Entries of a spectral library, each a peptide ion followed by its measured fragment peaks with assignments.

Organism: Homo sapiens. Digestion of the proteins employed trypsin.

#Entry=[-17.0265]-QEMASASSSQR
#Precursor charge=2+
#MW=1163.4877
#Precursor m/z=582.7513
Ion m/z  RelativeIntensity  assignment
904.906  2
793.382  21  y8
775.367  7  y8-H2O
722.342  88  y7
705.322  4  y7-NH3
704.332  9  y7-H2O
637.328  3
635.310  59  y6
618.290  3
617.303  3  y6-H2O
564.273  70  y5
555.223  2
547.246  2  y5-NH3
546.264  3  y5-H2O
530.195  6  b5
528.251  3
512.180  15  b5-H2O
484.186  2
477.241  28  y4
443.158  20  b4
415.164  3  a4
390.210  13  y3
388.188  3  y8-H2O 2+
374.121  3
373.178  3
372.122  100  b3
354.113  3  b3-H2O
353.065  2
352.672  4  y7-H2O 2+
344.124  7  a3
344.084  2
343.664  2
303.178  3  y2
296.124  17
290.117  4  internal MAS
286.151  4  y2-NH3
284.240  2
272.107  6  internal MAS-H2O
262.124  2
262.057  4
241.082  6  b2
238.861  2
236.060  3
216.097  3  internal SQ
212.459  13
212.104  3
210.026  4
203.085  6  internal MA
203.066  1
195.076  2
181.063  2
178.053  17
176.020  5
175.119  16  y1
175.090  6  internal MA-CO
160.043  5
159.076  12  internal AS
147.303  2
131.082  6  internal AS-CO
130.068  2
106.050  2
104.053  97  M immonium
101.071  1  Q immonium
92.017  6
87.056  1
85.012  2
$$$$
Confidence in the match: high